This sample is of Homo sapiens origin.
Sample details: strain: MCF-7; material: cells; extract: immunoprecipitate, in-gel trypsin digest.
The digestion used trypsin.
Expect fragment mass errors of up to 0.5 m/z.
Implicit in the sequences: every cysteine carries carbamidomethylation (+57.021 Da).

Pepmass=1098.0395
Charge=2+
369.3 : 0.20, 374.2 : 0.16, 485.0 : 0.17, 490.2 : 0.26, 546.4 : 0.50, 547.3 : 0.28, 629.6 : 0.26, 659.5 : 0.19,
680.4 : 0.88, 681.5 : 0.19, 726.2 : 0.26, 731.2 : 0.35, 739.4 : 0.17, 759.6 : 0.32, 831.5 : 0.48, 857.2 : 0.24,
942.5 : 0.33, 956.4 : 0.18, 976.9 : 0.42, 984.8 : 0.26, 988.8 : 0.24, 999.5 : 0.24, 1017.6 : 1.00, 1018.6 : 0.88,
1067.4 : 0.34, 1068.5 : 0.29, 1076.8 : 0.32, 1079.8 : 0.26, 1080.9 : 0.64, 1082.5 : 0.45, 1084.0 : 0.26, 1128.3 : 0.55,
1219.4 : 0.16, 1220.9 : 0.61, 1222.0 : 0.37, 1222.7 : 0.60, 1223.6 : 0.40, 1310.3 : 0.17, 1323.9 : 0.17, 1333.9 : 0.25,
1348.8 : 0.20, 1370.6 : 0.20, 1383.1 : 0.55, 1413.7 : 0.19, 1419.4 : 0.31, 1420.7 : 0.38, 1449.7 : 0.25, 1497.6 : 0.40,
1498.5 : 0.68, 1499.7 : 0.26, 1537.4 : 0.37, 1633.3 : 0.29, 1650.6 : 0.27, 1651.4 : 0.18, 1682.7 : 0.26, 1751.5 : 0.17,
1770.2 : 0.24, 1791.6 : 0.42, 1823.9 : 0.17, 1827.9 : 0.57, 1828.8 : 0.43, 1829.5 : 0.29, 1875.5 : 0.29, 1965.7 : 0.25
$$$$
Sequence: AQINSFDSLW[Oxidation]GETALTAAAGR (0.40)
Neutral mass: 2194.064 Da
Annotated peaks: {"y4": 374.2, "y6": 546.4, "y7": 659.5, "y9": 831.5, "y11": 1017.6, "y12": 1219.4, "y14": 1419.4, "y11-H2O": 999.5}